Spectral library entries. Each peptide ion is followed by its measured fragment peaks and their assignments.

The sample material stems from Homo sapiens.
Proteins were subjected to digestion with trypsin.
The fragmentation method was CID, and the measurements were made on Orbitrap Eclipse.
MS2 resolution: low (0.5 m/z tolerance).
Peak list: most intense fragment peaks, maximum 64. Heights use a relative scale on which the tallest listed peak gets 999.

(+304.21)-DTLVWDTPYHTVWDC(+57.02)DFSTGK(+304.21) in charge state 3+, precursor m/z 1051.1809
508.41	462	y2
609.40	169	y3
696.47	410	y4
697.36	238	y4 iso1
733.54	538	b4
734.60	339	?
767.60	326	?
808.73	323	?
809.65	318	?
817.80	322	b11 2+
818.60	267	?
843.48	428	y5
844.60	370	?
845.53	390	?
858.54	835	?
867.30	309	b12 2+
879.24	372	y12 2+
880.24	159	?
919.56	238	b5
945.94	148	?
960.89	431	y13 2+
999.55	142	?
1000.59	236	?
1009.61	357	?
1010.30	143	?
1017.91	662	b14 2+
1018.69	438	?
1034.55	999	b6
1035.60	553	b6 iso1
1036.45	235	?
1117.51	207	y16 2+
1118.50	387	y7
1119.53	651	?
1120.58	161	?
1135.51	251	b7
1136.65	500	?
1155.76	604	?
1202.26	135	?
1215.60	181	y8-H2O
1233.62	532	y8
1234.59	237	y8 iso1
1235.57	207	?
1273.03	248	?
1314.72	310	?
1343.15	140	?
1351.99	184	?
1367.77	374	?
1396.78	226	?
1419.74	514	y9
1420.71	927	?
1421.70	583	?
1488.07	204	?
1490.79	202	?
1496.69	268	?
1497.86	360	?
1499.28	753	?
1500.35	351	?
1518.82	223	y10
1519.75	279	?
1520.83	394	?
1619.67	285	y11
1620.78	358	y11 iso1
1621.73	247	?
1734.90	149	?
Posterior probability: 0.99

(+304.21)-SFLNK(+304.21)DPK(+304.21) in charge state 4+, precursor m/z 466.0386
274.72	716	y2 2+
281.42	35	?
290.30	24	?
305.24	23	?
326.78	216	b3 2+
331.99	200	?
365.97	21	?
375.13	33	?
378.71	22	?
379.99	44	?
383.77	119	b4 2+
388.31	90	?
394.39	28	?
395.40	22	?
400.32	446	?
404.20	59	?
405.38	31	?
406.48	20	?
409.32	46	?
415.95	20	?
417.45	73	?
423.93	47	?
428.18	31	?
429.21	26	?
430.51	31	?
432.91	154	?
433.76	22	?
436.65	34	?
438.69	843	?
441.72	53	?
443.02	21	?
445.45	41	?
448.22	37	?
451.33	368	y1
452.29	51	y1 iso1
452.92	24	?
454.29	44	?
456.63	57	?
457.33	85	?
475.34	48	?
481.27	22	?
539.31	220	b2
540.25	43	b2 iso1
546.40	41	?
547.54	80	?
548.44	999	y2 or y4 2+
549.39	152	?
562.43	23	?
585.21	42	?
599.90	147	b5 2+
600.52	38	?
604.58	24	?
605.53	49	?
641.98	63	?
645.37	28	?
648.63	21	?
652.42	101	b3
653.47	26	b3 iso1
656.80	23	?
657.55	750	b6 2+
658.60	50	?
662.38	122	y6 2+
663.41	108	y3
664.40	23	y3 iso1
Posterior probability: 0.99

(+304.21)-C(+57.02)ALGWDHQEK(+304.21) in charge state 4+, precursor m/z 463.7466
233.28	13	?
268.60	33	?
288.25	32	?
289.23	27	?
311.21	21	?
322.21	13	?
325.14	111	b3 2+
325.81	20	?
346.78	15	?
353.82	60	?
374.31	21	?
377.37	11	?
382.99	26	?
401.98	104	y7 3+
423.42	16	?
437.29	20	a1
439.65	56	?
446.97	29	?
449.23	12	?
451.28	54	y1
452.22	31	?
454.80	41	?
478.55	11	?
480.92	99	y5 2+
535.42	16	?
536.34	307	b2
537.25	54	b2 iso1
564.48	12	?
573.89	148	y6 2+
579.45	14	?
580.29	13	?
581.31	11	?
593.13	12	?
593.85	12	?
602.46	999	y7 2+
603.34	39	?
608.05	12	?
614.63	25	?
615.54	14	?
616.62	26	?
617.49	39	?
618.70	10	?
638.34	26	?
639.37	32	?
649.37	56	b3
659.10	69	y8 2+
698.38	17	?
706.46	24	b4
Posterior probability: 0.99

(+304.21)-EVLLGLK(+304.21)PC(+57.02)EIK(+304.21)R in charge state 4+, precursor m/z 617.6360
312.22	56	?
360.78	34	?
367.65	53	?
376.74	42	?
388.36	49	?
418.28	35	?
427.19	30	?
434.24	35	b1
451.33	146	?
508.38	94	?
533.41	32	b2
554.04	104	y6 2+
561.53	28	?
567.35	139	?
570.53	37	?
573.38	93	?
589.44	35	y2-H2O
595.07	30	?
596.63	32	?
602.97	26	?
604.61	52	?
605.43	66	?
606.27	31	?
609.14	162	?
610.29	41	?
646.29	72	b3
648.69	37	?
673.79	41	?
679.18	50	?
681.66	129	b7 2+
701.23	32	?
723.68	53	?
734.38	28	?
740.53	30	?
746.28	73	?
747.22	100	?
752.29	123	?
764.18	48	?
765.55	135	b12 3+
770.12	780	y7 2+
771.37	999	?
772.19	487	?
779.55	53	?
780.43	58	?
781.52	89	?
808.97	377	?
816.65	25	b5
845.96	28	?
848.56	24	?
849.64	29	y4
850.60	121	?
855.34	82	y9 2+
859.55	251	?
874.91	25	?
912.01	41	?
924.09	171	?
924.83	26	?
1018.09	28	?
1073.85	27	?
1074.74	67	?
1076.00	28	?
1078.70	56	?
1079.80	68	?
1106.69	27	y6
Posterior probability: 0.99